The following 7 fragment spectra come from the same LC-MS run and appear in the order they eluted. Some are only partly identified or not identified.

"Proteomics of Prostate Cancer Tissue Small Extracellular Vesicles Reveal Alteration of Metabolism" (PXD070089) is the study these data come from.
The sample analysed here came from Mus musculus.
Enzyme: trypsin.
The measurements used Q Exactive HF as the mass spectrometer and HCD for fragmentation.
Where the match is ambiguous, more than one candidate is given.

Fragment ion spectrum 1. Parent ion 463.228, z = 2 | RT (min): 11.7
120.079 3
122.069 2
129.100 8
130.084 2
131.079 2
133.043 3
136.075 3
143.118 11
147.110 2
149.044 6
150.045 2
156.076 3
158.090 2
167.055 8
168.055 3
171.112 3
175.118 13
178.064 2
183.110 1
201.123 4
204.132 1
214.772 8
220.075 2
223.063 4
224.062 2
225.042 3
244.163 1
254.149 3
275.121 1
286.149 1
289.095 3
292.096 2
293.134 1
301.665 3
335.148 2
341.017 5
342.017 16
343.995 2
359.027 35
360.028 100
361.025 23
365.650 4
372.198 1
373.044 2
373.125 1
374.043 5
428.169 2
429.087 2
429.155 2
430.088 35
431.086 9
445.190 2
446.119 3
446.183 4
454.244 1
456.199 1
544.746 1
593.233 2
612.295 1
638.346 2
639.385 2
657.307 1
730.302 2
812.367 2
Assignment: IGAEVYHH
Confidence: 60%
Alternatives: anything else, probability 40%
Neutral mass: 924.441 Da
Annotated peaks:
120.079 3 none
122.069 2 none
129.100 8 none
130.084 2 none
131.079 2 none
133.043 3 none
136.075 3 immonium Y
143.118 11 a2
147.110 2 none
149.044 6 none
150.045 2 none
156.076 3 y1
158.090 2 none
167.055 8 none
168.055 3 none
171.112 3 b2
175.118 13 none
178.064 2 none
183.110 1 none
201.123 4 none
204.132 1 none
214.772 8 none
220.075 2 none
223.063 4 none
224.062 2 none
225.042 3 none
244.163 1 none
254.149 3 none
275.121 1 none
286.149 1 none
289.095 3 none
292.096 2 none
293.134 1 y2
301.665 3 none
335.148 2 none
341.017 5 none
342.017 16 none
343.995 2 none
359.027 35 none
360.028 100 none
361.025 23 none
365.650 4 none
372.198 1 none
373.044 2 none
373.125 1 none
374.043 5 none
428.169 2 none
429.087 2 none
429.155 2 none
430.088 35 none
431.086 9 none
445.190 2 none
446.119 3 none
446.183 4 none
454.244 1 none
456.199 1 y3
544.746 1 none
593.233 2 none
612.295 1 none
638.346 2 none
639.385 2 none
657.307 1 none
730.302 2 none
812.367 2 y7

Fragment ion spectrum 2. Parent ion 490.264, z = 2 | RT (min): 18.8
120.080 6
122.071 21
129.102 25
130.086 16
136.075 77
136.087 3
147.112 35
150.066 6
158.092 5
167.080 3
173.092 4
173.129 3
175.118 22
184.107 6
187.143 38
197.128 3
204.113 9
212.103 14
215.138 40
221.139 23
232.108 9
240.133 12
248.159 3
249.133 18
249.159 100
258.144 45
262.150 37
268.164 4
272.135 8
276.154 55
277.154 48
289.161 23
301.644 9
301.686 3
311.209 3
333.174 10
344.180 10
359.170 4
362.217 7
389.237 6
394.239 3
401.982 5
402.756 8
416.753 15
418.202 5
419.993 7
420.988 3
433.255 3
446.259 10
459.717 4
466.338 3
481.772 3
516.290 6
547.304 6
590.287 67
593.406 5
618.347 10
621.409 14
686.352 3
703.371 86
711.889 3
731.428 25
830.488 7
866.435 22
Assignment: IYITAENR
Confidence: 99%
Alternatives: none found
Molecular formula: C43H70N12O14 | Protein's organism: Mus musculus | Neutral mass: 978.513 Da
Annotated peaks:
120.080 6 none
122.071 21 none
129.102 25 none
130.086 16 none
136.075 77 immonium Y
136.087 3 none
147.112 35 none
150.066 6 none
158.092 5 y1-NH3
167.080 3 none
173.092 4 TA internal
173.129 3 none
175.118 22 y1
184.107 6 none
187.143 38 IT-CO internal
197.128 3 IT-H2O internal
204.113 9 none
212.103 14 none
215.138 40 IT internal
221.139 23 none
232.108 9 none
240.133 12 none
248.159 3 none
249.133 18 none
249.159 100 a2
258.144 45 none
262.150 37 none
268.164 4 none
272.135 8 y2-NH3
276.154 55 none
277.154 48 b2
289.161 23 y2
301.644 9 none
301.686 3 none
311.209 3 none
333.174 10 none
344.180 10 none
359.170 4 none
362.217 7 none
389.237 6 none
394.239 3 none
401.982 5 none
402.756 8 none
416.753 15 none
418.202 5 y3
419.993 7 none
420.988 3 none
433.255 3 none
446.259 10 none
459.717 4 none
466.338 3 none
481.772 3 none
516.290 6 none
547.304 6 none
590.287 67 y5
593.406 5 none
618.347 10 none
621.409 14 none
686.352 3 none
703.371 86 y6
711.889 3 none
731.428 25 none
830.488 7 none
866.435 22 y7

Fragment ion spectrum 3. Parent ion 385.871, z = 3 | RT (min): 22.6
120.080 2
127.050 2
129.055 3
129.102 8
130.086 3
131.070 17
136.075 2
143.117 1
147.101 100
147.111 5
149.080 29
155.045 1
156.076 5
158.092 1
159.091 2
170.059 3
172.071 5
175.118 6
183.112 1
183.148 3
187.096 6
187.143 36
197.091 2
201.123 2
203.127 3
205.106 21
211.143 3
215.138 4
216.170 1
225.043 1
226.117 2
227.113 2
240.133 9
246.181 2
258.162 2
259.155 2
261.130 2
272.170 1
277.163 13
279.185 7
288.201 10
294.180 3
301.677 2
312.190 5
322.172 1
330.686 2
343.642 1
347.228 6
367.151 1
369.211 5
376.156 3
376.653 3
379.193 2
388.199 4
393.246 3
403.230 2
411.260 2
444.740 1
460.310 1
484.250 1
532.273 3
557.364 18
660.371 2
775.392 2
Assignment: D(-h2o)GIIDKEDLR
Confidence: 40%
Alternatives: anything else, probability 60%
Neutral mass: 1154.591 Da
Annotated peaks:
120.080 2 none
127.050 2 a2
129.055 3 none
129.102 8 none
130.086 3 none
131.070 17 none
136.075 2 none
143.117 1 none
147.101 100 none
147.111 5 none
149.080 29 none
155.045 1 b2
156.076 5 none
158.092 1 y1-NH3
159.091 2 none
170.059 3 none
172.071 5 none
175.118 6 y1
183.112 1 none
183.148 3 none
187.096 6 none
187.143 36 none
197.091 2 none
201.123 2 none
203.127 3 none
205.106 21 none
211.143 3 none
215.138 4 none
216.170 1 none
225.043 1 none
226.117 2 none
227.113 2 none
240.133 9 a3
246.181 2 none
258.162 2 none
259.155 2 none
261.130 2 none
272.170 1 none
277.163 13 none
279.185 7 none
288.201 10 y2
294.180 3 none
301.677 2 none
312.190 5 none
322.172 1 y5-NH3²⁺
330.686 2 y5²⁺
343.642 1 none
347.228 6 none
367.151 1 none
369.211 5 none
376.156 3 none
376.653 3 none
379.193 2 y6-H2O²⁺
388.199 4 y6²⁺
393.246 3 none
403.230 2 y3
411.260 2 none
444.740 1 y7²⁺
460.310 1 none
484.250 1 none
532.273 3 y4
557.364 18 none
660.371 2 y5
775.392 2 y6

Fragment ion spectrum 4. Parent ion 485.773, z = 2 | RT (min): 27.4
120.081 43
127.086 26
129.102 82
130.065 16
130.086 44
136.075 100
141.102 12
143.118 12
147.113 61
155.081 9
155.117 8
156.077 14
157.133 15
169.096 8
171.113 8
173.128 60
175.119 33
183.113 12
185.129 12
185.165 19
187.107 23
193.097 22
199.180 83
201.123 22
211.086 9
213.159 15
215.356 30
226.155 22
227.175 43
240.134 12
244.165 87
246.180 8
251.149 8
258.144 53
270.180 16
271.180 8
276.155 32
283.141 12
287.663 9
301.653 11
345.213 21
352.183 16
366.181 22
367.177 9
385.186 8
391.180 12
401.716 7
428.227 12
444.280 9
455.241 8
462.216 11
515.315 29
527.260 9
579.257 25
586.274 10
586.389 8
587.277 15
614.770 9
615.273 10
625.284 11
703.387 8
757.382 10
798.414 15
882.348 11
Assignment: TVS(-h2o)WAVTPK
Confidence: 80%
Alternatives: T(-h2o)VSWAVTPK, probability 5%
Neutral mass: 969.531 Da
Annotated peaks (best match):
120.081 43 none
127.086 26 none
129.102 82 y1-H2O
130.065 16 none
130.086 44 y1-NH3
136.075 100 none
141.102 12 none
143.118 12 none
147.113 61 y1
155.081 9 none
155.117 8 none
156.077 14 none
157.133 15 none
169.096 8 none
171.113 8 none
173.128 60 a2
175.119 33 none
183.113 12 b2-H2O
185.129 12 none
185.165 19 none
187.107 23 none
193.097 22 none
199.180 83 none
201.123 22 b2
211.086 9 none
213.159 15 none
215.356 30 none
226.155 22 y2-H2O
227.175 43 none
240.134 12 none
244.165 87 y2
246.180 8 none
251.149 8 none
258.144 53 none
270.180 16 none
271.180 8 none
276.155 32 none
283.141 12 none
287.663 9 none
301.653 11 none
345.213 21 y3
352.183 16 none
366.181 22 none
367.177 9 none
385.186 8 none
391.180 12 none
401.716 7 none
428.227 12 none
444.280 9 y4
455.241 8 none
462.216 11 none
515.315 29 y5
527.260 9 b5
579.257 25 none
586.274 10 none
586.389 8 none
587.277 15 none
614.770 9 none
615.273 10 none
625.284 11 none
703.387 8 none
757.382 10 none
798.414 15 none
882.348 11 none

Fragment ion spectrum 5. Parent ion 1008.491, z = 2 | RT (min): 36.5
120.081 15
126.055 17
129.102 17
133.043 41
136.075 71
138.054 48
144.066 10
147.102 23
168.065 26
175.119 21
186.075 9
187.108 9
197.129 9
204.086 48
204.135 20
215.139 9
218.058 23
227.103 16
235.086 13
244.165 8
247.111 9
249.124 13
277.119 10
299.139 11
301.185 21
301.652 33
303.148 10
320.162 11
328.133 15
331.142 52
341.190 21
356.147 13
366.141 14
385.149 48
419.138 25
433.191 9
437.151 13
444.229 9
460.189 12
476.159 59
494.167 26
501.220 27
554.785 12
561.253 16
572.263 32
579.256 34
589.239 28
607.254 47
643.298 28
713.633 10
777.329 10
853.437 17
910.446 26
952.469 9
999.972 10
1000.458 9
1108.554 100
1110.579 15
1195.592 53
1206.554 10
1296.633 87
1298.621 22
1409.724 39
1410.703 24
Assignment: EFC(cam)GLITSPTGPLAAC(cam)H(cam)K
Confidence: 60%
Alternatives: EFC(cam)GLITSPTGPLAAC(cam)HK(cam), probability 15%; anything else, probability 25%
Neutral mass: 2014.967 Da
Annotated peaks (best match):
120.081 15 immonium F
126.055 17 none
129.102 17 y1-H2O
133.043 41 immonium C(cam)
136.075 71 none
138.054 48 none
144.066 10 none
147.102 23 none
168.065 26 none
175.119 21 none
186.075 9 none
187.108 9 none
197.129 9 IT-H2O internal
204.086 48 none
204.135 20 none
215.139 9 IT internal
218.058 23 C(cam)G internal
227.103 16 none
235.086 13 none
244.165 8 none
247.111 9 none
249.124 13 a2
277.119 10 b2
299.139 11 none
301.185 21 none
301.652 33 none
303.148 10 none
320.162 11 none
328.133 15 none
331.142 52 C(cam)GL internal
341.190 21 y2
356.147 13 none
366.141 14 none
385.149 48 none
419.138 25 b3-H2O
433.191 9 none
437.151 13 b3
444.229 9 C(cam)GLI internal
460.189 12 none
476.159 59 b4-H2O
494.167 26 b4
501.220 27 y3
554.785 12 y10²⁺
561.253 16 none
572.263 32 y4
579.256 34 a5
589.239 28 b5-H2O
607.254 47 b5
643.298 28 y5
713.633 10 none
777.329 10 none
853.437 17 y7
910.446 26 y8
952.469 9 none
999.972 10 p-NH3²⁺
1000.458 9 none
1108.554 100 y10
1110.579 15 none
1195.592 53 y11
1206.554 10 none
1296.633 87 y12
1298.621 22 none
1409.724 39 y13
1410.703 24 none

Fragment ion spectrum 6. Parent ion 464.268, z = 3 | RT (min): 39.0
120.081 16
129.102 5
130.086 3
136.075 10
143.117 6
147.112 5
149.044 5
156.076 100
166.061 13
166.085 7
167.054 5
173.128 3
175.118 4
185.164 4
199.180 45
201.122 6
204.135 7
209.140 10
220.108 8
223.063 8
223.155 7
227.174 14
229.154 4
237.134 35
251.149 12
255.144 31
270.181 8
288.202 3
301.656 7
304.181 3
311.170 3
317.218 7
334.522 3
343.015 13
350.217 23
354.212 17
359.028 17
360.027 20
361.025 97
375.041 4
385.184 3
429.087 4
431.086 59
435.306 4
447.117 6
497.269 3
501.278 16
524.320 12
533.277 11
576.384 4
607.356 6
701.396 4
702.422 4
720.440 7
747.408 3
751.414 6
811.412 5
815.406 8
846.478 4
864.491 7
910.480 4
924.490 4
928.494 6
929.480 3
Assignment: LLVHLSGM(ox)GLVVH
Confidence: 99%
Alternatives: none found
Molecular formula: C63H107N17O16S | Protein's organism: Mus musculus | Neutral mass: 1389.782 Da
Annotated peaks:
120.081 16 none
129.102 5 none
130.086 3 none
136.075 10 none
143.117 6 none
147.112 5 none
149.044 5 none
156.076 100 y1
166.061 13 none
166.085 7 none
167.054 5 none
173.128 3 none
175.118 4 none
185.164 4 none
199.180 45 a2
201.122 6 none
204.135 7 none
209.140 10 none
220.108 8 none
223.063 8 none
223.155 7 none
227.174 14 b2
229.154 4 none
237.134 35 y2-H2O
251.149 12 none
255.144 31 y2
270.181 8 GLV internal
288.202 3 none
301.656 7 none
304.181 3 none
311.170 3 none
317.218 7 none
334.522 3 none
343.015 13 none
350.217 23 LVH internal
354.212 17 y3
359.028 17 none
360.027 20 none
361.025 97 none
375.041 4 none
385.184 3 none
429.087 4 none
431.086 59 none
435.306 4 none
447.117 6 none
497.269 3 none
501.278 16 y10-CH4SO²⁺
524.320 12 y5
533.277 11 y10²⁺
576.384 4 b5
607.356 6 y6-CH4SO
701.396 4 none
702.422 4 b7-H2O
720.440 7 b7
747.408 3 none
751.414 6 none
811.412 5 none
815.406 8 y8
846.478 4 none
864.491 7 y9-CH4SO
910.480 4 y9-H2O
924.490 4 b9
928.494 6 y9
929.480 3 none

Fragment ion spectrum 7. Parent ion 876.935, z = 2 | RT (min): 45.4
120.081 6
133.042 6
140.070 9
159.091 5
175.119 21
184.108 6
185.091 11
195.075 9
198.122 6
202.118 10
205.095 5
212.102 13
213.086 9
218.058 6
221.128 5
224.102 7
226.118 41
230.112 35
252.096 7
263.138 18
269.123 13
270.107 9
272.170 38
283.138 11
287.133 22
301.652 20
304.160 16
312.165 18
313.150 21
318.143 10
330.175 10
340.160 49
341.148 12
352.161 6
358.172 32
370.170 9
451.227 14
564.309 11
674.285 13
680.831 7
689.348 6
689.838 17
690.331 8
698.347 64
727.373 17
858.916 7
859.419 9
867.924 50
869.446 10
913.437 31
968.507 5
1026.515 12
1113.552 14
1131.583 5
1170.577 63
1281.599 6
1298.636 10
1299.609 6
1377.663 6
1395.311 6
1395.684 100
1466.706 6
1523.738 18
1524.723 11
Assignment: QTGAPQGSLGEYLFER
Confidence: 99%
Alternatives: none found
Molecular formula: C77H117N21O26 | Neutral mass: 1751.855 Da
Annotated peaks:
120.081 6 immonium F
133.042 6 none
140.070 9 none
159.091 5 none
175.119 21 y1
184.108 6 none
185.091 11 none
195.075 9 none
198.122 6 PQ-CO internal
202.118 10 a2
205.095 5 none
212.102 13 b2-H2O
213.086 9 b2-NH3
218.058 6 none
221.128 5 none
224.102 7 none
226.118 41 PQ internal
230.112 35 b2
252.096 7 none
263.138 18 none
269.123 13 b3-H2O
270.107 9 b3-NH3
272.170 38 none
283.138 11 PQG internal
287.133 22 b3
301.652 20 none
304.160 16 y2
312.165 18 none
313.150 21 none
318.143 10 none
330.175 10 a4
340.160 49 b4-H2O
341.148 12 b4-NH3
352.161 6 none
358.172 32 b4
370.170 9 PQGS internal
451.227 14 y3
564.309 11 y4
674.285 13 none
680.831 7 none
689.348 6 y12-H2O²⁺
689.838 17 y12-NH3²⁺
690.331 8 none
698.347 64 y12²⁺
727.373 17 y5
858.916 7 none
859.419 9 none
867.924 50 p-H2O²⁺
869.446 10 none
913.437 31 y7
968.507 5 none
1026.515 12 y8
1113.552 14 y9
1131.583 5 none
1170.577 63 y10
1281.599 6 y11-NH3
1298.636 10 y11
1299.609 6 none
1377.663 6 y12-H2O
1395.311 6 none
1395.684 100 y12
1466.706 6 y13
1523.738 18 y14
1524.723 11 none